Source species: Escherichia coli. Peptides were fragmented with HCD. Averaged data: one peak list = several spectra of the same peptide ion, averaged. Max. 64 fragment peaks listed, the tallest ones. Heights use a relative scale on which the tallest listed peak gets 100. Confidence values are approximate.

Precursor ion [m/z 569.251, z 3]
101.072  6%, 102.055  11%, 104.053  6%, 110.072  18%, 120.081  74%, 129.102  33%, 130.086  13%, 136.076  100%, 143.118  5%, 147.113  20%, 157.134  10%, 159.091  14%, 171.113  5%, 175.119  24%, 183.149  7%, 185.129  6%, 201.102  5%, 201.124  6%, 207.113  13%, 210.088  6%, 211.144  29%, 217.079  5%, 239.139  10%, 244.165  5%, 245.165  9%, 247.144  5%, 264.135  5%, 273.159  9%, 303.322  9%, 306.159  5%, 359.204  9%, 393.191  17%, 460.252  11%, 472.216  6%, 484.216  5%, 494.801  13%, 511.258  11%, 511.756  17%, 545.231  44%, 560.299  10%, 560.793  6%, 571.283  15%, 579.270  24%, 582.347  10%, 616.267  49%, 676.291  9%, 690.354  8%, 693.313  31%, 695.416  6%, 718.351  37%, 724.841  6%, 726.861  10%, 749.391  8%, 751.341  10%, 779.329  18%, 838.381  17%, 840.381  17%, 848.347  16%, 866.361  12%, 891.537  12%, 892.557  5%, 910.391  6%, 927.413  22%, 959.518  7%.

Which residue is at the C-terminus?
R = arginine.

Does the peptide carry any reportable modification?
Nope.

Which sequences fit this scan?
RDTGDAYSFNWSMR, probability 0.99

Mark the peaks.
{"imm. M": 104.053, "imm. F": 120.081, "imm. Y": 136.076, "imm. W": 159.091, "y1": 175.119, "internal DT": 217.079, "y2": 306.159, "y3": 393.191, "b5": 545.231, "y4": 579.270, "b6": 616.267, "y5-NH3": 676.291, "y5": 693.313, "a7": 751.341, "b7": 779.329, "y6": 840.381, "b8-H2O": 848.347, "b8": 866.361, "y7-NH3": 910.391, "y7": 927.413}

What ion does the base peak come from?
mz=136.076; ion=imm. Y; description=the immonium ion of tyrosine